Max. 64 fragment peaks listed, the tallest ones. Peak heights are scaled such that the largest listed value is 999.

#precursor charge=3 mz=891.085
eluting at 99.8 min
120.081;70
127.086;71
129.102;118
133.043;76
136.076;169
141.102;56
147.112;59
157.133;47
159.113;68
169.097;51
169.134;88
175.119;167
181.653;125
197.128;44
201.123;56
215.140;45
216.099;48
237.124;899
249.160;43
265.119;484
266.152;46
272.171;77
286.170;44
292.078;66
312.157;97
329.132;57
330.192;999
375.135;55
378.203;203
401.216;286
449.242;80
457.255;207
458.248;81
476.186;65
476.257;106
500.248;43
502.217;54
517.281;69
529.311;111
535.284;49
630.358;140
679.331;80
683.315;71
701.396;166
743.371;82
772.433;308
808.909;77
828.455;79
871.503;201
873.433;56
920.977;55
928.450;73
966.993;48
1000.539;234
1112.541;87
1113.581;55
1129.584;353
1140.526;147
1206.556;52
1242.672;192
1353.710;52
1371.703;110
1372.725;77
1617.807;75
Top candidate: TYLAMC[+57.0215]SVEGGMEIEEVAATKPER
Certainty: 0.99
Alternatives: none close
Modifications: carbamidomethylation on C6; Share of listed intensity explained: 55%; Bonds covered: 16 of 23; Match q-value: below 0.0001; Observed mass: 2670.233 Da; Residues the ladder does not order: T1-Y2, M5-V8, G10-M12, P22-E23
Peak labels: a2 (237.12) | b2 (265.12) | y10 (1129.58) | y7 (772.43) | y3 (401.22) | y9 (1000.54) | b3 (378.20) | y8 (871.50) | y11 (1242.67) | immonium Y (136.08) | y1 (175.12) | y6 (701.40) | y5 (630.36) | y4 (529.31) | y12 (1371.70) | y13-NH3^2 (743.37) | b4 (449.24) | y15^2 (808.91) | immonium C(cam) (133.04) | internal MC[+57.0215] (292.08) | internal C[+57.0215]SVE (476.19) | y16^2 (873.43) | internal EGGM (375.14) | y12-H2O (1353.71)

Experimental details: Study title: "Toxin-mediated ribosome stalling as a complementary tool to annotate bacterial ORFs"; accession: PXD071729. The specimen is from Mycobacterium tuberculosis H37Rv. The protease used was trypsin. Tandem mass spectra were obtained on Orbitrap Eclipse.